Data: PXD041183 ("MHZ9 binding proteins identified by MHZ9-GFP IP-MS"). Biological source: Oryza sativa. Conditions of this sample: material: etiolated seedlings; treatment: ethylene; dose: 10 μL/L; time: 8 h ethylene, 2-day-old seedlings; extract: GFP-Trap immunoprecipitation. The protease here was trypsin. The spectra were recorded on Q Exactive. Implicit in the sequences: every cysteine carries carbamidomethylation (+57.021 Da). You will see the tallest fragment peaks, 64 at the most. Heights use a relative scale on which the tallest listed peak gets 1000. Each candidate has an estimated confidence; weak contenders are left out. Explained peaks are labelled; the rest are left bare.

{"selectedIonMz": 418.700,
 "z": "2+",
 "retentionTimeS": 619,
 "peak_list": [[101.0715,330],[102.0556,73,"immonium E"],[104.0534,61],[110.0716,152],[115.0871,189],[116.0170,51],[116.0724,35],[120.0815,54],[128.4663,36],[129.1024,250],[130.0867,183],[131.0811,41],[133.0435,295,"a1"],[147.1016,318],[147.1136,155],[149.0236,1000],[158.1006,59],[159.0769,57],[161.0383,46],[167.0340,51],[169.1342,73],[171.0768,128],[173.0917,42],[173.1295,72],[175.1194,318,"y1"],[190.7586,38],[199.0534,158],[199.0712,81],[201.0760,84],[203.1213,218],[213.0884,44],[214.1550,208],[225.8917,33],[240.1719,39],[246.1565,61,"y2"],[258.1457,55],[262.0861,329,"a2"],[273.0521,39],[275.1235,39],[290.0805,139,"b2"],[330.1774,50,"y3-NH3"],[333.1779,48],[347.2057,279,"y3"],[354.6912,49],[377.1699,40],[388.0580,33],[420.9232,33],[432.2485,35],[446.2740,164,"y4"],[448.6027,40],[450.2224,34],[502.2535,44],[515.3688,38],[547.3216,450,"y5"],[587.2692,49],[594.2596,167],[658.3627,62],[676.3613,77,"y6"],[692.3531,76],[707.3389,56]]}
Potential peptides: {"CETVTAR": "99%"}
Calculated monoisotopic mass: 835.3858 Da
Backbone bonds with an ion: 6 of 6
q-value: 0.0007
Precursor neutral mass: 835.385 Da